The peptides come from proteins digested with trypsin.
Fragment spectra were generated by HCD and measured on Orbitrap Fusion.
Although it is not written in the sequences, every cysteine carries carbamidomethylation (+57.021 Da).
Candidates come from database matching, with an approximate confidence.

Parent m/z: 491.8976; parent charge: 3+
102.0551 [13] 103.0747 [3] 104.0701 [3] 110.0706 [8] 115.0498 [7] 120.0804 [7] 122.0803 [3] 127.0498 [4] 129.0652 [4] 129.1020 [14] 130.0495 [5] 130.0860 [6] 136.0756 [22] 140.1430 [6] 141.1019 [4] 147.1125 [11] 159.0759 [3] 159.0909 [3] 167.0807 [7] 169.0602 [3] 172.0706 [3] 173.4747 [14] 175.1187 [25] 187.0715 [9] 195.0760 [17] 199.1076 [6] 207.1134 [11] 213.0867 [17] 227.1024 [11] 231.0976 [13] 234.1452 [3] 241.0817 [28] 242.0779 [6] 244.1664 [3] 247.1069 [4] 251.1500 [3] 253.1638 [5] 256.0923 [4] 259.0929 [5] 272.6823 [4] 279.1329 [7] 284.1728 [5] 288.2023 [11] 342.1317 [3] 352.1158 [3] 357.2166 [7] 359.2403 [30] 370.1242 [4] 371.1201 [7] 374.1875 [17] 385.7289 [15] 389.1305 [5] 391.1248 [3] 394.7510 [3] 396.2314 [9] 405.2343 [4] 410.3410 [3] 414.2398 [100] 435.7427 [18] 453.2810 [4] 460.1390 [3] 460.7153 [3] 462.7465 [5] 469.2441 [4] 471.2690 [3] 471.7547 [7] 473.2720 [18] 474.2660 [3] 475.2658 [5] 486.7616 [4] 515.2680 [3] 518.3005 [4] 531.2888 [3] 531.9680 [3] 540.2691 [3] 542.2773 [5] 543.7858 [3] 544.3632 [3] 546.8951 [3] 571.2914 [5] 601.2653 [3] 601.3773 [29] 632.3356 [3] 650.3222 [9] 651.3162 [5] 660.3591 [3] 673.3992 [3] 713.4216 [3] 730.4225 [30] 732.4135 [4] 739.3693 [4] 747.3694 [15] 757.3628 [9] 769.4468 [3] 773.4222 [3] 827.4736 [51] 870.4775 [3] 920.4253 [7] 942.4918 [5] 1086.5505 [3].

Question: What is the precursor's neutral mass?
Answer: Neutral mass = 3 × (m/z − 1.00728) = 1472.671 Da.

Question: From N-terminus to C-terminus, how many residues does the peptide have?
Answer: 12 residues in total.

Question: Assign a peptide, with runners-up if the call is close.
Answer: {"EEEGSDPEK[GG]ALR": "99%"}

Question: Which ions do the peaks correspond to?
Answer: 175.1187 y1 | 288.2023 y2 | 359.2403 y3 | 601.3773 y4 | 730.4225 y5 | 827.4736 y6 | 414.2398 y6++ | 942.4918 y7 | 471.7547 y7++ | 515.2680 y8++ | 1086.5505 y9 | 543.7858 y9++ | 259.0929 b2 | 405.2343 y6-H2O++ | 462.7465 y7-H2O++ | 241.0817 b2-H2O | 370.1242 b3-H2O | 102.0551 a1 | 231.0976 a2 | 159.0759 int EG-CO | 169.0602 int EG-H2O | 187.0715 int EG | 199.1076 int PE-CO | 213.0867 int DP | 227.1024 int PE | 342.1317 int DPE | 389.1305 int EGSD

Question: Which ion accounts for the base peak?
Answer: That's y6++ at m/z 414.2398, in other words the last 6 residues (PEKALR), charge 2+.

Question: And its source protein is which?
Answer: Phospholipid-transporting ATPase ABCA3 (Abca3, Q8R420), residues 504 to 515.

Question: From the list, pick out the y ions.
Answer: y1, y2, y3, y4, y5, y6, y7, y8 and y9.

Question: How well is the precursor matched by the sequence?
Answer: That is an error of -2.3 ppm, since the calculated m/z is 491.8987.